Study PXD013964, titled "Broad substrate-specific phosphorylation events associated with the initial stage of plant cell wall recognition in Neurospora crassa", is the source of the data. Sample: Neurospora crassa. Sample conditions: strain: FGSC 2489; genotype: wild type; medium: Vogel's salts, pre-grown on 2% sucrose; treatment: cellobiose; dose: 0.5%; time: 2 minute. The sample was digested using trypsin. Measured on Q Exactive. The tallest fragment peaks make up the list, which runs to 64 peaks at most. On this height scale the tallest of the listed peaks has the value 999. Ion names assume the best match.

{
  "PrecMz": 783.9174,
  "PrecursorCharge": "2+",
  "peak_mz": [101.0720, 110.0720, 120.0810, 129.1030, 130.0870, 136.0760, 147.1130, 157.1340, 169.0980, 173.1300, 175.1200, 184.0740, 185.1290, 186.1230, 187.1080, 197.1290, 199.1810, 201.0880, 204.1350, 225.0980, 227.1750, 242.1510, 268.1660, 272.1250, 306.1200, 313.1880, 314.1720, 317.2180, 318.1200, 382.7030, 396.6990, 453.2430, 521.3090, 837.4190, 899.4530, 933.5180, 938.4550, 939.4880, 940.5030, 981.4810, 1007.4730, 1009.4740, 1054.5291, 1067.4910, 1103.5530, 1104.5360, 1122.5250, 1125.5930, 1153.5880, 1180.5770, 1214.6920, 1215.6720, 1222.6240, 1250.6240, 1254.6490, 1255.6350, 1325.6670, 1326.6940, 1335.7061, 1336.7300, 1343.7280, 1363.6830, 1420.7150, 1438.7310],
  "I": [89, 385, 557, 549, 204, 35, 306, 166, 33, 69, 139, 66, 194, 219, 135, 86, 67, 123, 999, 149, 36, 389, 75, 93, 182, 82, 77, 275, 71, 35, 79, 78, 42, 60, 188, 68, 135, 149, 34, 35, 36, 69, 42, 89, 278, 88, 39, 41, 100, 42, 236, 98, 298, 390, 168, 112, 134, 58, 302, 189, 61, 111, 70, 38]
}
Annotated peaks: 147.11 -> y1 +K; 204.14 -> y2 +G; 317.22 -> y3 +I; 521.31 -> y5 +GF; 939.49 -> y8 +RDF; 1054.53 -> y9 +D; 1153.59 -> y10 +V; 1254.65 -> y11 +T; 1325.67 -> y12 +A; 242.15 -> b3 +GAL; 313.19 -> b4 +A; 899.45 -> b9; 1103.55 -> b11 +FG; 1250.62 -> b12 +F; 1363.68 -> b13 +I; 1420.72 -> b14 +G; 129.10 -> y1-H2O; 130.09 -> y1-NH3; 186.12 -> y2-H2O; 187.11 -> y2-NH3; 101.07 -> a2; 1222.62 -> a12; 1335.71 -> a13; 157.13 -> int(AL-CO); 185.13 -> int(AL); 120.08 -> imm. F
Peptide: GALATVDRDFGFIGK (secure)
Chemical formula: C71H111N19O21; Bond coverage: 11 of 14; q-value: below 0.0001; Protein match: Bifunctional D12/D15 fatty acid desaturase (NCU09497, Q7S008); Protein positions: 335-349; Precursor neutral mass: 1565.820 Da; Stretches of unproven order: G1-L3, R8-D9